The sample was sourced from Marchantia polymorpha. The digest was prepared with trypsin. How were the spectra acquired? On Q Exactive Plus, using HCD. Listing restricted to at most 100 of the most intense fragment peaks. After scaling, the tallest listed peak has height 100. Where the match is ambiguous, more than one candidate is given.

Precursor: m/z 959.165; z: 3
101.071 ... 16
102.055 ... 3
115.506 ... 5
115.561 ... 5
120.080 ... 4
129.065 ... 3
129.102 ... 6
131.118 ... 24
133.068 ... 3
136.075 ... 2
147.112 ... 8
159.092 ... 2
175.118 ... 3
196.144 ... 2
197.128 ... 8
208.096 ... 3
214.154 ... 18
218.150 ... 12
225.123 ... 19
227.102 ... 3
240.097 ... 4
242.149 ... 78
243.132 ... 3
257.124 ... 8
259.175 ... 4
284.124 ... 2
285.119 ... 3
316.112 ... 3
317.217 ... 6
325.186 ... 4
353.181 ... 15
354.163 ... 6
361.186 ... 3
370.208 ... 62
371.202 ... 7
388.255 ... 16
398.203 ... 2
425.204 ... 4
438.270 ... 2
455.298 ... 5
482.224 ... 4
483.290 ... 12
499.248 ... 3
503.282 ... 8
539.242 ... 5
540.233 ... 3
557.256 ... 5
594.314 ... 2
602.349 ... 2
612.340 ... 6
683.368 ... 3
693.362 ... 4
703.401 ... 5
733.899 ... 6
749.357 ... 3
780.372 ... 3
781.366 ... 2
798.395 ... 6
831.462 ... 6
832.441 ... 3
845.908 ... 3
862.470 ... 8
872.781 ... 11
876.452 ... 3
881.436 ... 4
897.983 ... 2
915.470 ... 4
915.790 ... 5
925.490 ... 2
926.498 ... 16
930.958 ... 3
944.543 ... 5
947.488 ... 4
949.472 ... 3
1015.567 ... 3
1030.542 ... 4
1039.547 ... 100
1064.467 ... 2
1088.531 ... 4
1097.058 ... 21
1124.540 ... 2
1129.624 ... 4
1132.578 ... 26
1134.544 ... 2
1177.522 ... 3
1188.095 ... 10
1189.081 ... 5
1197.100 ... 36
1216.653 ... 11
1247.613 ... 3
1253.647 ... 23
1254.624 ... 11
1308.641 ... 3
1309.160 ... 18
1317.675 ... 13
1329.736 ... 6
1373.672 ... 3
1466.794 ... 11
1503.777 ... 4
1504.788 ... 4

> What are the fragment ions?
m/z 147.11: y1 +K
m/z 218.15: y2 +A
m/z 317.22: y3 +V
m/z 388.26: y4 +A
m/z 503.28: y5 +D
m/z 602.35: y6 +V
m/z 703.40: y7 +T
m/z 831.46: y8 +Q
m/z 944.54: y9 +I
m/z 1015.57: y10 +A
m/z 1129.62: y11 +N
m/z 1216.65: y12 +S
m/z 1329.74: y13 +L
m/z 1466.79: y14 +H
m/z 733.90: y14 2+
m/z 862.47: y17 2+ +GTV
m/z 897.98: y18 2+ +A
m/z 926.50: y19 2+ +G
m/z 1039.55: y21 2+ +PE
m/z 1097.06: y22 2+ +D
m/z 1132.58: y23 2+ +A
m/z 1197.10: y24 2+ +E
m/z 1253.65: y25 2+ +I
m/z 1317.68: y26 2+ +Q
m/z 242.15: b2 +LQ
m/z 370.21: b3 +Q
m/z 483.29: b4 +I
m/z 612.34: b5 +E
m/z 683.37: b6 +A
m/z 798.40: b7 +D
m/z 930.96: b18 2+
m/z 129.10: y1-H2O
m/z 1030.54: y21-H2O 2+
m/z 1188.10: y24-H2O 2+
m/z 1309.16: y26-NH3 2+
m/z 225.12: b2-NH3
m/z 353.18: b3-NH3
m/z 781.37: b7-NH3
m/z 1134.54: b11-H2O
m/z 214.15: a2
m/z 455.30: a4
m/z 129.07: int. GA
m/z 227.10: int. PE
m/z 243.13: int. IE
m/z 257.12: int. QQ
m/z 284.12: int. ADP
m/z 316.11: int. EAD
m/z 499.25: int. QQIE
m/z 101.07: Imm-Q
m/z 102.06: Imm-E

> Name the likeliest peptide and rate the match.
LQQIEADPEGAGTVHLSNAIQTVDAVAK (0.99)

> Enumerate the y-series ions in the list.
y1, y2, y3, y4, y5, y6, y7, y8, y9, y10, y11, y12, y13, y14, y17, y18, y19, y21, y22, y23, y24, y25 and y26.

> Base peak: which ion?
m/z 1039.547 is due to y21 2+, that is, the last 21 residues (PEGAGTVHLSNAIQTVDAVAK), charge 2+.